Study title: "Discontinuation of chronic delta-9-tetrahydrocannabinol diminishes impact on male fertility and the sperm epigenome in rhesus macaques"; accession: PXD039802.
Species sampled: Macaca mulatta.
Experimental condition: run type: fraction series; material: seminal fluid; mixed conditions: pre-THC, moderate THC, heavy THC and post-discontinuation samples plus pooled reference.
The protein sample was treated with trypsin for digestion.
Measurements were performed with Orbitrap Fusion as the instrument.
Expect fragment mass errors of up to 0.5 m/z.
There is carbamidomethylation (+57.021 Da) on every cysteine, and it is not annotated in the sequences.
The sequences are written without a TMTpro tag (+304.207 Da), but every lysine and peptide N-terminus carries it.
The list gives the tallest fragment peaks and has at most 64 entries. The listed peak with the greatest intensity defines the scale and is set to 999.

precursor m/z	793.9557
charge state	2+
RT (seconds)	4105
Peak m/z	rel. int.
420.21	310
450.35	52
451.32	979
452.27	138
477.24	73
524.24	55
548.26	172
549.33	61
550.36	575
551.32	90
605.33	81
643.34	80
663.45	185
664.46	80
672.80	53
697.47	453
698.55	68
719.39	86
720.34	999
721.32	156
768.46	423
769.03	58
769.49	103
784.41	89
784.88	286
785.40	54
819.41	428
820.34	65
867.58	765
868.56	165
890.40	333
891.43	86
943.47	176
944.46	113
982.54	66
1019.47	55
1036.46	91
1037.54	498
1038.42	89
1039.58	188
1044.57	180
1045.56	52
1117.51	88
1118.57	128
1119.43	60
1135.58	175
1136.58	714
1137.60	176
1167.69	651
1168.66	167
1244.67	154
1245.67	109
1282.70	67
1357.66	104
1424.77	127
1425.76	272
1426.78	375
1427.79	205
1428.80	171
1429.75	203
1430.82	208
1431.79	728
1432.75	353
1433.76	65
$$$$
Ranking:
- DGAGDVAFVK (confidence 99%)
Modifications: only the fixed ones; Calculated mass: 1585.8961 Da; Mass error: +0.5 ppm; Matched intensity: 66%; Backbone bonds with an ion: 9 of 9; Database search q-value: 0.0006; Observed mass: 1585.897 Da
Peak assignments: b(1) at 420.21, y(1) at 451.32, y(1) iso1 at 452.27, b(2) at 477.24, b(3) at 548.26, b(3) iso1 at 549.33, y(2) at 550.36, y(2) iso1 at 551.32, b(4) at 605.33, y(3) at 697.47, y(3) iso1 at 698.55, b(5) at 720.34, b(5) iso1 at 721.32, y(4) at 768.46, prec-H2O 2+ at 784.88, b(6) at 819.41, b(6) iso1 at 820.34, y(5) at 867.58, y(5) iso1 at 868.56, b(7) at 890.40, b(7) iso1 at 891.43, y(6) at 982.54, b(8)-H2O at 1019.47, b(8) at 1037.54, b(8) iso1 at 1038.42, y(7) at 1039.58, b(9)-H2O at 1118.57, b(9)-H2O iso1 at 1119.43, b(9) at 1136.58, b(9) iso1 at 1137.60, y(9) at 1167.69, y(9) iso1 at 1168.66